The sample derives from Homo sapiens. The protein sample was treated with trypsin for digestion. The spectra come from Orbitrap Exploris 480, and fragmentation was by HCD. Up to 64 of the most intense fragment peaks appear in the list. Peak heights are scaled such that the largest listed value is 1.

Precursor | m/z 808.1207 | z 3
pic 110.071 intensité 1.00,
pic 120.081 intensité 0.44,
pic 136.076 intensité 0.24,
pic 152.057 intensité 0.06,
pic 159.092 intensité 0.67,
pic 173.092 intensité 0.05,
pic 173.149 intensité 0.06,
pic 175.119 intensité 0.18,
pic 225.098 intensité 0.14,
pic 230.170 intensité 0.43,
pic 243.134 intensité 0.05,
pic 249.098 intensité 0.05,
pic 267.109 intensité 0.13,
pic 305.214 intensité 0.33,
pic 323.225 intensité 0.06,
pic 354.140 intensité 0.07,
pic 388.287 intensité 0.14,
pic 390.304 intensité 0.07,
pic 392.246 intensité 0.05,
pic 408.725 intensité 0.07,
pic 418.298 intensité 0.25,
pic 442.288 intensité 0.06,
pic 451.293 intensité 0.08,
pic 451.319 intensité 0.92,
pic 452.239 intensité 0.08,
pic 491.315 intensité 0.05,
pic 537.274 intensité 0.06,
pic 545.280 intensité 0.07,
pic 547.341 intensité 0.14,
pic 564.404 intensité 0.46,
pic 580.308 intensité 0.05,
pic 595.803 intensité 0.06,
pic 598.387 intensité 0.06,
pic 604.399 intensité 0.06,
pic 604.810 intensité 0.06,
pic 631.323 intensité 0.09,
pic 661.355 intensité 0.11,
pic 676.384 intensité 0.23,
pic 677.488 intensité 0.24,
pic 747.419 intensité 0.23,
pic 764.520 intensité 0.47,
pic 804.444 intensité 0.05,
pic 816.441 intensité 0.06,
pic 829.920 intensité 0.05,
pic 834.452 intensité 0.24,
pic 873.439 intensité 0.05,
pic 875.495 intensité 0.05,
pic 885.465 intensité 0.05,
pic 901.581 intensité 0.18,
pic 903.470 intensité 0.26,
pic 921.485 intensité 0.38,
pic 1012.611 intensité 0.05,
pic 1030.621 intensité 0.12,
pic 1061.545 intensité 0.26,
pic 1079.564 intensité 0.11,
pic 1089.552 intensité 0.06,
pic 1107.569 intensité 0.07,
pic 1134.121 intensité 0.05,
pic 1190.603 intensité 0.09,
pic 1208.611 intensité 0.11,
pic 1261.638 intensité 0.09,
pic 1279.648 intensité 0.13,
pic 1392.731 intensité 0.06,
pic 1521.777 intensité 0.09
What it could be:
* (tmtpro)-LEEASSWTAIEHSLLK(tmtpro) (secure, 99%)
Mods: a TMTpro tag on the N-terminus and a TMTpro tag on K16
Chemical formula: C97[13C]14H178N22[15N]4O33
Monoisotopic mass: 2421.3401 Da
Error: +0.1 ppm
Matched intensity: 73%
Cleavages seen: 15 of 15
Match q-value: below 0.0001
Protein's organism: Homo sapiens
Precursor neutral mass: 2421.340 Da
Marked peaks:
110.071 → imm H
159.092 → imm W
173.092 → internal TA
225.098 → internal HS
243.134 → internal IE
249.098 → internal EH-H2O
267.109 → internal EH
305.214 → intact tag
354.140 → internal EHS
390.304 → a1
418.298 → b1
442.288 → y5-H2O^2
451.293 → y5^2
451.319 → y1
547.341 → b2
564.404 → y2
676.384 → b3
677.488 → y3
747.419 → b4
764.520 → y4
816.441 → b5-H2O
829.920 → b12^2
834.452 → b5
873.439 → b13^2
901.581 → y5
903.470 → b6-H2O
921.485 → b6
1012.611 → y6-H2O
1030.621 → y6
1079.564 → a7
1089.552 → b7-H2O
1107.569 → b7
1190.603 → b8-H2O
1208.611 → b8
1261.638 → b9-H2O
1279.648 → b9
1392.731 → b10
1521.777 → b11